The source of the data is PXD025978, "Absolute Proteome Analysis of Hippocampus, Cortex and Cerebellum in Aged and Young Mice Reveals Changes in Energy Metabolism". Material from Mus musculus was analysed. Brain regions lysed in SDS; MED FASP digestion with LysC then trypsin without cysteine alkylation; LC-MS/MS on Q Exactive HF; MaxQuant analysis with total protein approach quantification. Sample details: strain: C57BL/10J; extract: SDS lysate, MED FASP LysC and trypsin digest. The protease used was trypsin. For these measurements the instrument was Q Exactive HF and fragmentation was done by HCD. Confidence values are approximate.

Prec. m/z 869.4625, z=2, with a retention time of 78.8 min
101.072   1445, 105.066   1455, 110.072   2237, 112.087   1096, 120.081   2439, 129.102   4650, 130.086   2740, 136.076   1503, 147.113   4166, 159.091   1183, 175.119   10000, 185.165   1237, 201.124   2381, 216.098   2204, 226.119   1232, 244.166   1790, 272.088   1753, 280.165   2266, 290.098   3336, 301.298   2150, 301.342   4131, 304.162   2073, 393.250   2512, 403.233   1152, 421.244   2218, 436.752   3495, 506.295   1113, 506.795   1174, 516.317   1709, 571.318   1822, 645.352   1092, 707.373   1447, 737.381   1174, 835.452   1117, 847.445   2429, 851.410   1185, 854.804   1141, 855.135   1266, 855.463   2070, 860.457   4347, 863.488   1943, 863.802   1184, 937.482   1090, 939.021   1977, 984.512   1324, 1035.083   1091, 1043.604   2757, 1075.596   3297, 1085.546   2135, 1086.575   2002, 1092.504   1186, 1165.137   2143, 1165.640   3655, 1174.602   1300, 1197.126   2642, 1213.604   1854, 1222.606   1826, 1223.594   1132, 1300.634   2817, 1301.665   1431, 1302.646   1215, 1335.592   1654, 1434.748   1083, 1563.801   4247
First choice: [-17.0265]-QPVLSQTEARELVER [high]
Modifications: cyclisation to pyroglutamate on the N-terminus; Chemical formula: C74H124N22O26; Theoretical neutral mass: 1736.9057 Da; Mass error: +2.7 ppm; Matched intensity: 39%; Backbone bonds with an ion: 8 of 14; Protein match: Proteasome subunit beta type-4 (Psmb4, P99026); Protein positions: 202-216; Species: Mus musculus; Measured neutral mass: 1736.910 Da
Matched peaks: 101.07: imm Q; 112.09: imm R-NH3; 175.12: y1; 280.17: a3; 304.16: y2; 393.25: a4; 403.23: y3; 421.24: b4; 436.75: y7^2+; 516.32: y4; 645.35: y5; 707.37: y12-NH3^2+; 737.38: b7; 855.46: y7-NH3; 860.46: p-H2O^2+; 984.51: y8-NH3; 1085.55: y9-NH3; 1213.60: y10-NH3; 1222.61: b11; 1300.63: y11-NH3; 1434.75: b13; 1563.80: b14